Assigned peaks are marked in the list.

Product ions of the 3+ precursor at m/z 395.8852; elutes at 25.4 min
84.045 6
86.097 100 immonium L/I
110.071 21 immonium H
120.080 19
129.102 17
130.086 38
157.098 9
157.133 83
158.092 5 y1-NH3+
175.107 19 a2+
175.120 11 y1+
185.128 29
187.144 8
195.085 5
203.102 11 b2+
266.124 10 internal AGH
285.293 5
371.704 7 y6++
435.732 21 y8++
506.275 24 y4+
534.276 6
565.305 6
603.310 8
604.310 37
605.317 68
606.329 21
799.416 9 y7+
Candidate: TTLAGHVMTVR
Match probability: 0.99
Competing matches: n/a
PTMs: none; Theoretical neutral mass: 1184.6336 Da; Error: +0.2 ppm; Protein match: Pre-mRNA-splicing factor PRP46 (PRP46, Q12417); Protein's organism: Saccharomyces cerevisiae

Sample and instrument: The biological source of the sample is Saccharomyces cerevisiae. Enzyme: trypsin. MS2 spectra: HCD, acquired on Q Exactive.